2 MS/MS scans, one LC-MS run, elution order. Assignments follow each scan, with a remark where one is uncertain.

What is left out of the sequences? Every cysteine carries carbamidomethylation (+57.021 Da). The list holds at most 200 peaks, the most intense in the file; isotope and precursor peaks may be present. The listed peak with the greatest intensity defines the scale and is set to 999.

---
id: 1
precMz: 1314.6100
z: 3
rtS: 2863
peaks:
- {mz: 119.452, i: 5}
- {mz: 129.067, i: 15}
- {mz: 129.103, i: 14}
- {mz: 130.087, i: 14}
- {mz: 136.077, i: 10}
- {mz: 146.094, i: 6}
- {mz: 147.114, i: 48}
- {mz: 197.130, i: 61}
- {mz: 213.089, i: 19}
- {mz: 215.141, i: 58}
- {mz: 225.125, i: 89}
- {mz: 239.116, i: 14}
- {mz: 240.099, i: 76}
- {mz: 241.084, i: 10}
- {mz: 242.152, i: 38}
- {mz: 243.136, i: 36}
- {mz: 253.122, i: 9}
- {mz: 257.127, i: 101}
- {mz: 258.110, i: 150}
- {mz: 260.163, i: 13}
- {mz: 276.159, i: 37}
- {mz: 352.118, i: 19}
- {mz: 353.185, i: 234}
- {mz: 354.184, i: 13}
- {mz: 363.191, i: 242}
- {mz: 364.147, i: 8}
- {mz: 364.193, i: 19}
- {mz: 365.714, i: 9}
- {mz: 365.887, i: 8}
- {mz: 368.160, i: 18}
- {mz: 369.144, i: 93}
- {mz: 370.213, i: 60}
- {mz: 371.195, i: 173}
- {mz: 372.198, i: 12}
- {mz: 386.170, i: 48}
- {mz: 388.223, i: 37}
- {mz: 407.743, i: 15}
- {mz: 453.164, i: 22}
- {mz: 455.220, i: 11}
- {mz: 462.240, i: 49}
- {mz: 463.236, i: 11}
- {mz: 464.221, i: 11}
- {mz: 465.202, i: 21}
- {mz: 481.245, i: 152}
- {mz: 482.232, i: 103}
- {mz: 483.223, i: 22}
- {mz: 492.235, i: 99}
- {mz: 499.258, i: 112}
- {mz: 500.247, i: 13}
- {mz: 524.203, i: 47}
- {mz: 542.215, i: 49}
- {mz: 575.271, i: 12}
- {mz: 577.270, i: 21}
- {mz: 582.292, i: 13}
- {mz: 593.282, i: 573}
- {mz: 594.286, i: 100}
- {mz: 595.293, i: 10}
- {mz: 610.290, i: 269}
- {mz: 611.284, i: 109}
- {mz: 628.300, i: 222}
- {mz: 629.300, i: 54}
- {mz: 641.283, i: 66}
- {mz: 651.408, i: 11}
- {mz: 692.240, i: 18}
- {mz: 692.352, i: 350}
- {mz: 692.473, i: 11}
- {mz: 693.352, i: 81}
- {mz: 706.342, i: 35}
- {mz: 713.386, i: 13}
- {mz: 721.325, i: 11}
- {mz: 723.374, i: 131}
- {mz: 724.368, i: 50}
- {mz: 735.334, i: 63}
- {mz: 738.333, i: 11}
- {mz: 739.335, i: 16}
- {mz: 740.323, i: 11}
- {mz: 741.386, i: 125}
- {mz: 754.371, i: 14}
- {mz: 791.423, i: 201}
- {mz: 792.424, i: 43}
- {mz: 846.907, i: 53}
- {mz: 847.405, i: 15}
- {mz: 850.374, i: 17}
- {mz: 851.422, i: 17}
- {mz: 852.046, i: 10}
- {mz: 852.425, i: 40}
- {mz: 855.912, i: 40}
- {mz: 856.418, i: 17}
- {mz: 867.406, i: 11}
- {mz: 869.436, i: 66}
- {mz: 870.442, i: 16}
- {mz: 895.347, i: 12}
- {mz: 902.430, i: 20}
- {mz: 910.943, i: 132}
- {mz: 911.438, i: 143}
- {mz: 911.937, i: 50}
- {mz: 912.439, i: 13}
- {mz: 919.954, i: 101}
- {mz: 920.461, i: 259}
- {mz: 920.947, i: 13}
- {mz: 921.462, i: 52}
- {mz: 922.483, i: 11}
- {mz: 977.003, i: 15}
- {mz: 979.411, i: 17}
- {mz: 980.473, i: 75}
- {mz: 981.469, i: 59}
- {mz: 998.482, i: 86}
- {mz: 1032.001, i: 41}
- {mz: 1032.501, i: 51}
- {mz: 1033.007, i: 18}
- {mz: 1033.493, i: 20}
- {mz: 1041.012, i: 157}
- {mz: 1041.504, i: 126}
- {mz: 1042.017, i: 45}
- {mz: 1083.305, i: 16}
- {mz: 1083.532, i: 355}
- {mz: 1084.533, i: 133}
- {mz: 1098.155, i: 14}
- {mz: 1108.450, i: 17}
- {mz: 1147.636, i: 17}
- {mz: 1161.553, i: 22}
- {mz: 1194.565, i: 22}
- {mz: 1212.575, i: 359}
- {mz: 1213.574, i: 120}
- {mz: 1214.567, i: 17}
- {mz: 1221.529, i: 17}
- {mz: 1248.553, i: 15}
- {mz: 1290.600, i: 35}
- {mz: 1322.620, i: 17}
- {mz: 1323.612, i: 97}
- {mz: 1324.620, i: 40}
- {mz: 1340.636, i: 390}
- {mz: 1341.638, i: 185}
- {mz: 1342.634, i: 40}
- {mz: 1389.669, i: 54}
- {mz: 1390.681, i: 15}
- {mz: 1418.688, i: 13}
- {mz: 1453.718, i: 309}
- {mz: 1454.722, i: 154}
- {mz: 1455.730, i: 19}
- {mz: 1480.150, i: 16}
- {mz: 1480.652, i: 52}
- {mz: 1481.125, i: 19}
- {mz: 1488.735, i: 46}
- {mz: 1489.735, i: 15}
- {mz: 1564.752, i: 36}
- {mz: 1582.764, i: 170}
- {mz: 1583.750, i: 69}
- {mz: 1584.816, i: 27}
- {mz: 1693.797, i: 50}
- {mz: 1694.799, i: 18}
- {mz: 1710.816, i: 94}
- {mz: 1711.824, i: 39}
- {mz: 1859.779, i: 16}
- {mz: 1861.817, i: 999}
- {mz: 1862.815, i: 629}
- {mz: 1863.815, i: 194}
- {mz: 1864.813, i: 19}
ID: QEETAVLEEDSADWEKELQQELQEYEVVTESEK selected as M+1
Est. probability: 75%
Other candidates: QEETAVLEEDSADWEKELQ[Deamidated]QELQEYEVVTESEK, probability 10%
What each peak is, taking the likeliest candidate: 593.282 is y5; 1340.636 is y11; 1212.575 is y10; 1083.532 is y9; 692.352 is y6; 1453.718 is y12; 920.461 is y8; 363.191 is y3; 353.185 is internal-ELQ-H2O; 791.423 is y7; 1341.638 is y11 M+1; 371.195 is internal-ELQ; 1582.764 is y13; 1041.012 is y17 2+; 1454.722 is y12 M+1; 258.110 is b2; 911.438 is y15-H2O 2+ M+1; 1084.533 is y9 M+1; 910.943 is y15-H2O 2+; 1213.574 is y10 M+1; 499.258 is internal-ELQQ; 919.954 is y15 2+; 257.127 is internal-QQ; 594.286 is y5 M+1; 492.235 is y4; 1323.612 is y11-NH3; 1710.816 is y14; 369.144 is b3-H2O; 225.125 is internal-LE-H2O; 693.352 is y6 M+1; 240.099 is b2-H2O; 641.283 is b6-NH3; 370.213 is internal-LQQ; 215.141 is internal-LE-CO; 846.907 is y14-H2O 2+; 921.462 is y8 M+1; 1032.501 is y17-H2O 2+ M+1; 911.937 is y15-H2O 2+ M+2; 1693.797 is y14-NH3; 542.215 is b5-NH3; 147.114 is y1; 386.170 is internal-QQE; 792.424 is y7 M+1; 1032.001 is y17-H2O 2+; 1342.634 is y11 M+2; 1324.620 is y11-NH3 M+1; 855.912 is y14 2+; 1711.824 is y14 M+1; 242.152 is internal-LQ; 276.159 is y2; 1564.752 is y13-H2O; 243.136 is internal-LE; 1194.565 is y10-H2O; 1455.730 is y12 M+2; 364.193 is y3 M+1; 368.160 is internal-QQE-H2O; 1694.799 is y14-NH3 M+1; 1033.007 is y17-H2O 2+ M+2; 1214.567 is y10 M+2; 856.418 is y14 2+ M+1; 1322.620 is y11-H2O; 847.405 is y14-H2O 2+ M+1; 754.371 is b7-NH3; 130.087 is y1-NH3; 129.103 is y1-H2O; 912.439 is y15-H2O 2+ M+3; 372.198 is internal-ELQ M+1; 575.271 is y5-H2O; 595.293 is y5 M+2; 136.077 is imm(Y); 241.084 is b2-NH3

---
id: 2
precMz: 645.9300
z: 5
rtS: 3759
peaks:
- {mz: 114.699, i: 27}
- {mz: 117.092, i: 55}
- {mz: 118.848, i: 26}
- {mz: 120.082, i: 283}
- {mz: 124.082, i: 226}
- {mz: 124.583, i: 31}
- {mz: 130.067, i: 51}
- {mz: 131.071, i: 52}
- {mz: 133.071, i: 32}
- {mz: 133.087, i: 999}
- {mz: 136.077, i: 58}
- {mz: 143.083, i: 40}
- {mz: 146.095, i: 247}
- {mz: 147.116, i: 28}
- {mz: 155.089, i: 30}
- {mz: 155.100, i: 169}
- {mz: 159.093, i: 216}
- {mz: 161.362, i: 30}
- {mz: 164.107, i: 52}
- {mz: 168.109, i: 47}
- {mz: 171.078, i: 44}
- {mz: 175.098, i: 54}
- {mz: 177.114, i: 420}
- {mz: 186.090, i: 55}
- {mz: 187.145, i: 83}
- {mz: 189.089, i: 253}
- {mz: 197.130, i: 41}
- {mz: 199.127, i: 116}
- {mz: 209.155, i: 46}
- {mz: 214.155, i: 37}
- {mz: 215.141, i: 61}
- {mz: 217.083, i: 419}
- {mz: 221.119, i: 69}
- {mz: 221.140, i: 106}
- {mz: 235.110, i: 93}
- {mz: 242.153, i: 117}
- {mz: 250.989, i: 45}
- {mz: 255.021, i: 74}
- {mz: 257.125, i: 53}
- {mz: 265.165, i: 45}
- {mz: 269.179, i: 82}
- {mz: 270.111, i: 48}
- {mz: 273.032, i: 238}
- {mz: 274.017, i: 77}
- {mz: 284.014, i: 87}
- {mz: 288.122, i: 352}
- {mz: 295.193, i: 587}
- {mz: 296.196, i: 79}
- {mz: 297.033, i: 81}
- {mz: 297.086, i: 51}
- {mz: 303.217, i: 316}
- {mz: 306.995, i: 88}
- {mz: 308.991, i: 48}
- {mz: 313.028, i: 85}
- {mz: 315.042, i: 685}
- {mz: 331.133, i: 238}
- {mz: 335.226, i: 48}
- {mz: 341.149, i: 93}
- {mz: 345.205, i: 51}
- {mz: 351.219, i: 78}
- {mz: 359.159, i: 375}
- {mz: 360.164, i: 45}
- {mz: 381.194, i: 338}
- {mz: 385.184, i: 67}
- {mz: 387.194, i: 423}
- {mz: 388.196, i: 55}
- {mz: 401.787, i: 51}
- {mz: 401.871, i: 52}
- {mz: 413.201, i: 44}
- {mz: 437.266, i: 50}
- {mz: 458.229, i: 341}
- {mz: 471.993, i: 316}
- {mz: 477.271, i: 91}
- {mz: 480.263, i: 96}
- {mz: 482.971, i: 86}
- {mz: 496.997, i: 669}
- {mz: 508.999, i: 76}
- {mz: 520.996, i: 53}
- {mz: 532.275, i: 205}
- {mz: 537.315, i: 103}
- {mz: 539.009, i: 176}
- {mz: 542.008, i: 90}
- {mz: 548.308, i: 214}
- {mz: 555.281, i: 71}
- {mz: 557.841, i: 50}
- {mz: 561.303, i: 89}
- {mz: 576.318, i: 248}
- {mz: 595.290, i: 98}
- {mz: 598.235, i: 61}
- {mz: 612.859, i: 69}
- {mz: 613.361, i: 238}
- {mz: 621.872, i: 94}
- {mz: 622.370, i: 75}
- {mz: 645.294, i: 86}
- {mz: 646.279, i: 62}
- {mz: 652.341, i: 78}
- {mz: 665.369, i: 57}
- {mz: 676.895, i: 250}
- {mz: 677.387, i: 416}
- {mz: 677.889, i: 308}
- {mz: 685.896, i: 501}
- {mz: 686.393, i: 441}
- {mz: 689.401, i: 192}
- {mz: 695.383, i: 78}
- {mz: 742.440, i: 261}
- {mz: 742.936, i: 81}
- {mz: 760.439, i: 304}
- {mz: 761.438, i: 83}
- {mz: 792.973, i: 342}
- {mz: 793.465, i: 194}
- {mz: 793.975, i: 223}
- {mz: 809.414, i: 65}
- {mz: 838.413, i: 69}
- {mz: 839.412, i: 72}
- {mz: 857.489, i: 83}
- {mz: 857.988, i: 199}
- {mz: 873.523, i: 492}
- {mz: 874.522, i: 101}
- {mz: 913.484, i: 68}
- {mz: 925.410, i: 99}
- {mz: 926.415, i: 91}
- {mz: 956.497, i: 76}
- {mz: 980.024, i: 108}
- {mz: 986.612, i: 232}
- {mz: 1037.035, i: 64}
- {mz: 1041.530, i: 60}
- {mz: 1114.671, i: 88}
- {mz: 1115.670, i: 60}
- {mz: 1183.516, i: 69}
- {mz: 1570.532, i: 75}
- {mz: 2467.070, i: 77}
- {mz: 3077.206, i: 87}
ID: SEAAVPPWVDTN[Deamidated]DEETIQQQILALSADKR
Est. probability: 95%
Other candidates: SEAAVPPWVDTNDEETIQQQILALSADKR selected as M+1, probability 5%
Formula: C139H221N37O51 | Calculated mass: 3224.5837 Da
What each peak is, taking the likeliest candidate: 685.896 is y12 2+; 873.523 is y8; 686.393 is y12 2+ M+1; 387.194 is internal-LSAD; 217.083 is b2; 677.387 is y12-NH3 2+; 359.159 is b4; 288.122 is b3; 792.973 is y14 2+; 458.229 is b5; 381.194 is internal-PPW; 303.217 is y2; 677.889 is y12-NH3 2+ M+1; 760.439 is y7; 742.440 is y13 2+; 189.089 is a2; 676.895 is y12-H2O 2+; 576.318 is y5; 613.361 is y11-NH3 2+; 986.612 is y9; 159.093 is imm(W); 689.401 is y6; 242.153 is internal-AAV; 874.522 is y8 M+1; 595.290 is internal-PPWVD; 480.263 is internal-VPPW; 621.872 is y11 2+; 341.149 is b4-H2O; 1114.671 is y10; 857.489 is y15 2+; 761.438 is y7 M+1; 742.936 is y13 2+ M+1; 652.341 is b7; 956.497 is y25 3+; 622.370 is y11 2+ M+1; 839.412 is b8 M+1; 555.281 is b6; 612.859 is y11-H2O 2+; 838.413 is b8; 385.184 is internal-QQQ; 1037.035 is y18 2+; 1115.670 is y10 M+1; 388.196 is internal-LSAD M+1; 345.205 is y6 2+; 557.841 is y10 2+; 437.266 is y8 2+; 270.111 is b3-H2O; 360.164 is b4 M+1

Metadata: The sample was taken from Homo sapiens. Digestion enzyme: trypsin. Which fragmentation method? HCD.